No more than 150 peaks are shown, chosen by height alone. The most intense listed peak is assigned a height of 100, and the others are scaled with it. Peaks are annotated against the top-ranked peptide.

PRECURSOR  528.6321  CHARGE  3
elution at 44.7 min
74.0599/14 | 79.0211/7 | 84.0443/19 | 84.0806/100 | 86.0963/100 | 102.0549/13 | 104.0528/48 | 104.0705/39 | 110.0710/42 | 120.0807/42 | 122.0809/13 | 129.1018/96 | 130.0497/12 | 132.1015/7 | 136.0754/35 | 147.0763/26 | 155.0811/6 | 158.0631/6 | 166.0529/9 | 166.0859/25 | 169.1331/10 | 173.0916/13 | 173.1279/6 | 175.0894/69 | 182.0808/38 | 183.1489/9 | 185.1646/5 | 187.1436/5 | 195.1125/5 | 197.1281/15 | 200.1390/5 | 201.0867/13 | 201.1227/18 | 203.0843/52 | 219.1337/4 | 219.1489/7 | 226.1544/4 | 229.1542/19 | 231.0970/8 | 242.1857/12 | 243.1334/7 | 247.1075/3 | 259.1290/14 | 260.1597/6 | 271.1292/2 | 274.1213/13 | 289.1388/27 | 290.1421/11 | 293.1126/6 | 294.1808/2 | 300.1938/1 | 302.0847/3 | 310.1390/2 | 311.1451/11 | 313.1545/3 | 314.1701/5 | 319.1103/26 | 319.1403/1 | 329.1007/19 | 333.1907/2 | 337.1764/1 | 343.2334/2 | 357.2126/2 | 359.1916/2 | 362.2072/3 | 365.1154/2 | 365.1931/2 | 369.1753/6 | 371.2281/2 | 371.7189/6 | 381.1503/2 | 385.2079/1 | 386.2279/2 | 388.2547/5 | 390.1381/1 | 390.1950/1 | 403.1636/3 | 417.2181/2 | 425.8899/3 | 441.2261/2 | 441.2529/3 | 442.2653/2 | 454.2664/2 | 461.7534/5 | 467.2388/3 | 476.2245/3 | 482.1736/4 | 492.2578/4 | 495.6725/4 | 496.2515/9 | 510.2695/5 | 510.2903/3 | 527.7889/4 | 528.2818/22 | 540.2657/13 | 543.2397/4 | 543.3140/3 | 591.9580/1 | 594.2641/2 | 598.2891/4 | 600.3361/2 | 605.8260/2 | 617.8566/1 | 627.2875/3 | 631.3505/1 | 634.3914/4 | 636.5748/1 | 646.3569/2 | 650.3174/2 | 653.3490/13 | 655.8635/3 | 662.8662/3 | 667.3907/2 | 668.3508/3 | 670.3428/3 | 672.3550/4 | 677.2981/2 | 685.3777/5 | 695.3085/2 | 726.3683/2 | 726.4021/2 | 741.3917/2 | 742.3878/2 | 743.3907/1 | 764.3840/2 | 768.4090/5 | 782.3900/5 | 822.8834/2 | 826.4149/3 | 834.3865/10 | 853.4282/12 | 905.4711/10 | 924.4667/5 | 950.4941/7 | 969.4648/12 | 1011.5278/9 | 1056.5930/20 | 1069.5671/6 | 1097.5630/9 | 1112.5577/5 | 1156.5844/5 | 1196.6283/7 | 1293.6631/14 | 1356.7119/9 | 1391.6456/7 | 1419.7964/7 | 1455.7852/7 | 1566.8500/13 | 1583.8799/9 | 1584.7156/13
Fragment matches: 147.0763 = y1 | 260.1597 = y2 | 388.2547 = y3 | 634.3914 = y5 | 386.2279 = y6++ | 1356.7119 = y10 | 1455.7852 = y11 | 685.3777 = b5 | 950.4941 = b7 | 1097.5630 = b8 | 1196.6283 = b9 | 662.8662 = b10++ | 130.0497 = y1-NH3 | 243.1334 = y2-NH3 | 371.2281 = y3-NH3 | 670.3428 = y10-NH3++ | 668.3508 = b5-NH3 | 467.2388 = b7-NH3++ | 1419.7964 = b11-H2O | 1069.5671 = a8 | 1583.8799 = prec | 381.1503 = int. DQH | 84.0443 = imm(Q-NH3) | 84.0806 = imm(K-NH3) | 86.0963 = imm(L/I) | 110.0710 = imm(H) | 120.0807 = imm(F)
Assignment: KVWRDQHFVKIQ (near certain, 99%)
PTMs: none; Formula: C74H114N22O17; Theoretical neutral mass: 1582.8732 Da; Precursor error: +0.8 ppm; Intensity explained: 29%; Backbone bonds with an ion: 9 of 11; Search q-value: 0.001; Measured neutral mass: 1582.874 Da; Order not shown by the fragments: W3-D5

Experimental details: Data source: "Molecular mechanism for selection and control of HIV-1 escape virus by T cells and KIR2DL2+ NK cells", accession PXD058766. The study's record names Homo sapiens and Human immunodeficiency virus 1. Protease treatment was omitted before the peptides were measured. The mass spectrometer used for acquisition was Q Exactive HF.